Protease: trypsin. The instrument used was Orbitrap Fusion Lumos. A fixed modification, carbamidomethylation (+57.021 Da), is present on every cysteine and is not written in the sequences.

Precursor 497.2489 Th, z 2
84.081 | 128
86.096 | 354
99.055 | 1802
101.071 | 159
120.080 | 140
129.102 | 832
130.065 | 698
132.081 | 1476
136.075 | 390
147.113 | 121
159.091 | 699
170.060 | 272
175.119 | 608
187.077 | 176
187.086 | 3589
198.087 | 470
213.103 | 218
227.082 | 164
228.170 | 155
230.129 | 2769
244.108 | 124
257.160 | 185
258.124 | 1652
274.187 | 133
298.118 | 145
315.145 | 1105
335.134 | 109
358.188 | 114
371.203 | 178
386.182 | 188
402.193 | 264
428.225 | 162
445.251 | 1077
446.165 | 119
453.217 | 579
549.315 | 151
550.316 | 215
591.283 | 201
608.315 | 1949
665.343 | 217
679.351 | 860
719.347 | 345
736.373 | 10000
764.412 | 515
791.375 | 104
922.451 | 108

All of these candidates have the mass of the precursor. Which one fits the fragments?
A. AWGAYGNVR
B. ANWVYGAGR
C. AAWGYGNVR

Candidate A: AWGAYGNVR. For the b and y ions, the match counts are 10 for A, 2 for B and 7 for C.

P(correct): 99%
Annotation: 136.075 = immonium Y; 159.091 = immonium W; 175.119 = y1; 230.129 = a2; 244.108 = int(WG); 257.160 = y2-17; 258.124 = b2; 274.187 = y2; 315.145 = b3; 335.134 = int(YGN); 358.188 = a4; 371.203 = y3-17; 386.182 = b4; 428.225 = y4-17; 445.251 = y4; 453.217 = y8-17^2; 591.283 = y5-17; 608.315 = y5; 679.351 = y6; 719.347 = y7-17; 736.373 = y7; 922.451 = y8